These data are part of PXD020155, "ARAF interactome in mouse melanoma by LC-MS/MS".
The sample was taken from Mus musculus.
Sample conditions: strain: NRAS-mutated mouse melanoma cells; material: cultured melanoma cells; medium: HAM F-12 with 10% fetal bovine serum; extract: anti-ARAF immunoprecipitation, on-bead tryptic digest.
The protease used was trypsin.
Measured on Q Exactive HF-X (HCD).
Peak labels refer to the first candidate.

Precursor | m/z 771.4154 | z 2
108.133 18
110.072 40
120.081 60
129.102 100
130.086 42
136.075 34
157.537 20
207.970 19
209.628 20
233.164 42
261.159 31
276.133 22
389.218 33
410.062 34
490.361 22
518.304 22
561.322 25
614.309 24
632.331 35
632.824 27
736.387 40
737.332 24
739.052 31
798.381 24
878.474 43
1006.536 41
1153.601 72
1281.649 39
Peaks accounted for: 129.102 is y1-H2O; 1153.601 is y9; 120.081 is imm F; 878.474 is y7; 233.164 is a2; 130.086 is y1-NH3; 1006.536 is y8; 1281.649 is y10; 632.331 is y10-H2O^2+; 389.218 is b3; 261.159 is b2; 632.824 is y10-NH3^2+; 518.304 is y4; 276.133 is FQ internal
Putative peptide: IFQFQNFVNTRK [fairly confident]
Chemical formula: C72H108N20O18
Precursor mass error: +0.8 ppm
Matched intensity: 62%
Cleavages seen: 5 of 11
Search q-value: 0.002
Source protein: Pre-rRNA-processing protein TSR1 homolog (Tsr1, Q5SWD9)
Residues: 526-537
Organism: Mus musculus
Precursor neutral mass: 1540.816 Da
Order not fixed by the main ion series: I1-F2, N6-V8, N9-K12